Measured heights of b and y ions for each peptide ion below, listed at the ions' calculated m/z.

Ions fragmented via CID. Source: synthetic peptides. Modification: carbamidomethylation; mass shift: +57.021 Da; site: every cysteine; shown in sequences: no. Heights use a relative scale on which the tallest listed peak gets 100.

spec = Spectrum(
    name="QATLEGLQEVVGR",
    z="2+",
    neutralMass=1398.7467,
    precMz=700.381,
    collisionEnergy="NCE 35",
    peaks=[(232.1404, 19, "y2"), (301.1506, 3, "b3"), (331.2088, 23, "y3"), (344.1928, 4, "y6^2+"), (414.2347, 3, "b4"), (430.2773, 16, "y4"), (493.7669, 2, "y9^2+"), (543.2773, 11, "b5"), (550.3090, 5, "y10^2+"), (559.3198, 23, "y5"), (600.2988, 6, "b6"), (636.3513, 1, "y12^2+"), (687.3784, 29, "y6"), (713.3828, 2, "b7"), (800.4625, 10, "y7"), (841.4414, 5, "b8"), (857.4839, 100, "y8"), (970.4840, 5, "b9"), (986.5266, 41, "y9"), (1069.5524, 9, "b10"), (1099.6106, 12, "y10"), (1168.6208, 14, "b11"), (1200.6583, 17, "y11"), (1225.6423, 2, "b12")]
)

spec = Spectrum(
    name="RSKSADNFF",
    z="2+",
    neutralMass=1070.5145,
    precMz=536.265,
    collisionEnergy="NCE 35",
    peaks=[(166.0863, 6, "y1"), (230.1373, 6, "b4^2+"), (244.1404, 18, "b2"), (313.1547, 36, "y2"), (323.1694, 18, "b6^2+"), (372.2354, 55, "b3"), (380.1908, 9, "b7^2+"), (414.6980, 12, "y7^2+"), (427.1976, 58, "y3"), (453.7250, 79, "b8^2+"), (458.2140, 6, "y8^2+"), (459.2674, 9, "b4"), (530.3045, 91, "b5"), (613.2617, 3, "y5"), (645.3315, 100, "b6"), (759.3744, 52, "b7"), (828.3887, 3, "y7"), (906.4428, 9, "b8"), (915.4207, 3, "y8")]
)

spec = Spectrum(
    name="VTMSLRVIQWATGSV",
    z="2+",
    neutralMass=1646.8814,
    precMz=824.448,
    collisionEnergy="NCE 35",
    peaks=[(262.1397, 1, "y3"), (363.1874, 16, "y4"), (434.2245, 16, "y5"), (558.8116, 1, "y10^2+"), (607.8394, 5, "b10^2+"), (615.3537, 1, "y11^2+"), (620.3038, 50, "y6"), (643.3579, 17, "b11^2+"), (688.3810, 12, "b6"), (693.8818, 52, "b12^2+"), (722.3925, 19, "b13^2+"), (724.3900, 3, "y13^2+"), (748.3624, 52, "y7"), (765.9085, 100, "b14^2+"), (774.9138, 5, "y14^2+"), (787.4495, 15, "b7"), (861.4465, 7, "y8"), (900.5335, 67, "b8"), (960.5149, 4, "y9"), (1028.5922, 84, "b9"), (1116.6160, 4, "y10"), (1214.6714, 57, "b10"), (1285.7085, 62, "b11"), (1316.7321, 2, "y12"), (1386.7562, 11, "b12"), (1443.7777, 2, "b13")]
)

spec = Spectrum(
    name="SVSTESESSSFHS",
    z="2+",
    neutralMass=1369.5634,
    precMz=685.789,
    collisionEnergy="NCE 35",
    peaks=[(243.1088, 2, "y2"), (274.1397, 3, "b3"), (375.1874, 2, "b4"), (390.1772, 3, "y3"), (434.1776, 1, "y8^2+"), (477.2092, 14, "y4"), (498.6989, 3, "y9^2+"), (504.2300, 6, "b5"), (549.2227, 3, "y10^2+"), (564.2413, 15, "y5"), (591.2620, 4, "b6"), (592.7388, 32, "y11^2+"), (633.2676, 100, "b12^2+"), (642.2729, 7, "y12^2+"), (651.2733, 26, "y6"), (720.3046, 4, "b7"), (780.3159, 11, "y7"), (807.3367, 5, "b8"), (867.3479, 33, "y8"), (894.3687, 4, "b9"), (981.4007, 2, "b10"), (996.3905, 12, "y9"), (1097.4382, 8, "y10"), (1184.4702, 28, "y11")]
)

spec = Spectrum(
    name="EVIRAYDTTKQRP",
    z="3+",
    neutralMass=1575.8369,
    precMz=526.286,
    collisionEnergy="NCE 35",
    peaks=[(200.6188, 4, "y3^2+"), (229.1183, 2, "b2"), (264.6663, 7, "y4^2+"), (272.1717, 6, "y2"), (285.1739, 3, "b5^2+"), (315.1901, 9, "y5^2+"), (342.2024, 3, "b3"), (365.7140, 100, "y6^2+"), (366.7056, 8, "b6^2+"), (400.2303, 33, "y3"), (423.2274, 2, "y7^2+"), (424.2191, 10, "b7^2+"), (474.7429, 6, "b8^2+"), (498.3035, 21, "b4"), (504.7591, 24, "y8^2+"), (540.2776, 4, "y9^2+"), (569.3406, 3, "b5"), (589.3142, 2, "b10^2+"), (618.3282, 3, "y10^2+"), (629.3729, 13, "y5"), (653.3435, 4, "b11^2+"), (674.8702, 26, "y11^2+"), (724.4044, 4, "y12^2+"), (730.4206, 5, "y6"), (731.3940, 18, "b12^2+"), (732.4039, 4, "b6"), (845.4476, 4, "y7"), (847.4308, 57, "b7"), (948.4785, 4, "b8"), (1049.5262, 6, "b9")]
)

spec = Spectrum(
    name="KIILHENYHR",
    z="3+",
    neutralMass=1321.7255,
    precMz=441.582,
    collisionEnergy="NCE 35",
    peaks=[(175.1190, 6, "y1"), (242.1863, 1, "b2"), (295.1457, 5, "y4^2+"), (303.2103, 4, "b5^2+"), (312.1779, 3, "y2"), (355.2704, 1, "b3"), (359.6670, 13, "y5^2+"), (367.7316, 5, "b6^2+"), (424.7531, 5, "b7^2+"), (428.1964, 17, "y6^2+"), (468.3544, 3, "b4"), (475.2412, 5, "y3"), (484.7385, 11, "y7^2+"), (541.2805, 46, "y8^2+"), (574.8142, 8, "b9^2+"), (589.2841, 18, "y4"), (597.8226, 100, "y9^2+"), (605.4133, 5, "b5"), (718.3267, 9, "y5"), (855.3856, 2, "y6")]
)

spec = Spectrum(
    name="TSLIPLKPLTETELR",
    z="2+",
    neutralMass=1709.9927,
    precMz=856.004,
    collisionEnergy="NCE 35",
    peaks=[(288.2030, 3, "y2"), (302.1711, 5, "b3"), (415.2551, 4, "b4"), (512.3079, 2, "b5"), (518.2933, 3, "y4"), (543.8113, 7, "y9^2+"), (597.3607, 1, "b11^2+"), (625.3920, 2, "b6"), (647.3359, 1, "y5"), (648.8797, 49, "y11^2+"), (705.4218, 9, "y12^2+"), (748.3835, 2, "y6"), (753.4869, 1, "b7"), (761.9638, 3, "y13^2+"), (805.4798, 1, "y14^2+"), (958.5204, 70, "y8"), (1086.6154, 10, "y9"), (1193.7140, 2, "b11"), (1199.6995, 4, "y10"), (1296.7522, 100, "y11"), (1423.8043, 5, "b13")]
)

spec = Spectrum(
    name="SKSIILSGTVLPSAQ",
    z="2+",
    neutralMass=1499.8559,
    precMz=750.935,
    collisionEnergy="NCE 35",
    peaks=[(218.1135, 2, "y2"), (305.1456, 1, "y3"), (402.1983, 62, "y4"), (416.2504, 2, "b4"), (515.2824, 27, "y5"), (529.3344, 9, "b5"), (598.8661, 2, "b12^2+"), (614.3508, 4, "y6"), (642.4185, 21, "b6"), (677.9006, 14, "b14^2+"), (707.4192, 3, "y14^2+"), (715.3985, 6, "y7"), (729.4505, 15, "b7"), (772.4199, 8, "y8"), (786.4720, 5, "b8"), (859.4520, 19, "y9"), (887.5197, 4, "b9"), (972.5360, 18, "y10"), (986.5881, 26, "b10"), (1085.6201, 6, "y11"), (1099.6721, 100, "b11"), (1196.7249, 2, "b12"), (1283.7570, 4, "b13"), (1285.7362, 2, "y13"), (1354.7941, 13, "b14")]
)